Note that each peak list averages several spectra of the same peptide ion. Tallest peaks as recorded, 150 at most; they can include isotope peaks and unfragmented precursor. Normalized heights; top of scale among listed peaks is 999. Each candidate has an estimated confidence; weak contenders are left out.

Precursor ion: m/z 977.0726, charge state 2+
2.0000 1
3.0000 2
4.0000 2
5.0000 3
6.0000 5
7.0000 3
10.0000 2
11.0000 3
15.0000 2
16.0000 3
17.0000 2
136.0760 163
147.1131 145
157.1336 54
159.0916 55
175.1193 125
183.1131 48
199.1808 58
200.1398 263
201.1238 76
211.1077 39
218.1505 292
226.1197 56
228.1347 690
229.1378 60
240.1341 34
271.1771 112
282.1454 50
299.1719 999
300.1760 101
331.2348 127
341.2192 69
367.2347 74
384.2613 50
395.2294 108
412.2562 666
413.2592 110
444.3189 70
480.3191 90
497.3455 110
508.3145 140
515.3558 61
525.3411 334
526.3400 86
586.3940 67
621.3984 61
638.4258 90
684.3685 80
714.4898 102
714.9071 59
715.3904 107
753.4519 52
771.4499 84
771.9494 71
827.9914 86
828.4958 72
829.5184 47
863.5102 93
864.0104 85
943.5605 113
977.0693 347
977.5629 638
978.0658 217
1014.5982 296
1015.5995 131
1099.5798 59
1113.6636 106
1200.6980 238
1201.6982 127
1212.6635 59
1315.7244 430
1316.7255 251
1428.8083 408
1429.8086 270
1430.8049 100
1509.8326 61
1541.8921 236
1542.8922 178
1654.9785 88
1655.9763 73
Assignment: NLALLLDSVANDKAALIAK
Confidence in the match: 0.99
Chemical formula: C87H153N23O27
Calculated monoisotopic mass: 1952.1306 Da
Protein match: Cytosol non-specific dipeptidase (pepD, P15288)
Position in protein: 297-315
Taxon: Escherichia coli
Order taken from the database: N1-L2
Labelled peaks: y1 = 147.11, a2 = 200.14, y2-NH3 = 201.12, b2-NH3 = 211.11, y2 = 218.15, b2 = 228.13, b2 isotope = 229.14, a3 = 271.18, b3-NH3 = 282.15, b3 = 299.17, b3 isotope = 300.18, y3 = 331.23, a4 = 384.26, b4-NH3 = 395.23, b4 = 412.26, b4 isotope = 413.26, y4 = 444.32, a5 = 497.35, b5-NH3 = 508.31, y5 = 515.36, b5 = 525.34, b5 isotope = 526.34, y6 = 586.39, b6-NH3 = 621.40, b6 = 638.43, y7 = 714.49, y14++ = 714.91, b7 = 753.45, y15++ = 771.45, y15++ isotope = 771.95, y16++ = 827.99, y16++ isotope = 828.50, y8 = 829.52, y17++ = 863.51, y17++ isotope = 864.01, y9 = 943.56, precursor++ = 977.07, precursor++ isotope = 977.56, precursor++ 2nd isotope = 978.07, y10 = 1014.60, y10 isotope = 1015.60, y11 = 1113.66, y12 = 1200.70, y12 isotope = 1201.70, y13 = 1315.72, y13 isotope = 1316.73, y14 = 1428.81, y14 isotope = 1429.81, y14 2nd isotope = 1430.80, b15 = 1509.83, y15 = 1541.89, y15 isotope = 1542.89, y16 = 1654.98, y16 isotope = 1655.98

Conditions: The biological source of the sample is Escherichia coli. Fragmentation mode: HCD.